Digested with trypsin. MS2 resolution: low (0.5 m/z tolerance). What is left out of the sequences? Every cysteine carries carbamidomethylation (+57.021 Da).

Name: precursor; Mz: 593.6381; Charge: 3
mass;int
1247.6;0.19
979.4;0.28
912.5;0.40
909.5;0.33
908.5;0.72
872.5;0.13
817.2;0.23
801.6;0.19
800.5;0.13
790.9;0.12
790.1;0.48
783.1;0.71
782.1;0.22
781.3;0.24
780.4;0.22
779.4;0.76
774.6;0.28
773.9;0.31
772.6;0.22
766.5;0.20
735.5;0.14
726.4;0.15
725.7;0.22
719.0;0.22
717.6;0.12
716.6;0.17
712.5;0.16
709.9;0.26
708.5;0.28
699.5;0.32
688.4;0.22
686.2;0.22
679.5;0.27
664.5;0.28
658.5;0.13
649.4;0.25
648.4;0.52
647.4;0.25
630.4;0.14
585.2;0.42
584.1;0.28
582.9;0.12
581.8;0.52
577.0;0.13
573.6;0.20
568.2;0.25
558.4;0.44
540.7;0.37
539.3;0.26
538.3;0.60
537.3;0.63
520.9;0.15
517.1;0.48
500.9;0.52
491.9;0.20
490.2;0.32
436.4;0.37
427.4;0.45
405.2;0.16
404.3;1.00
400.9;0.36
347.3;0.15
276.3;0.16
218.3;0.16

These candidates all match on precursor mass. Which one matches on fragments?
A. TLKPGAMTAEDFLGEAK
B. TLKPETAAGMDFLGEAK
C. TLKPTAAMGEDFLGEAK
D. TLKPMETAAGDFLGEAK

TLKPGAMTAEDFLGEAK, listed as A.

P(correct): 99%
Ions assigned: y2 (218.3) | y3 (347.3) | b8++ (400.9) | y4 (404.3) | y4 isotope (405.2) | b9-H2O++ (427.4) | b9++ (436.4) | y9++ (490.2) | b10-H2O++ (491.9) | b10++ (500.9) | y5 (517.1) | y10++ (540.7) | b11++ (558.4) | b6 (568.2) | y6-NH3 (647.4) | y6 (664.5) | b13-H2O++ (679.5) | b13++ (688.4) | b7 (699.5) | y14++ (719.0) | b15-H2O++ (772.6) | y7 (779.4) | y7 isotope (780.4) | b15++ (781.3) | y15++ (783.1) | b8 (800.5) | b16++ (817.2) | y8 (908.5) | y8 isotope (909.5) | y9 (979.4)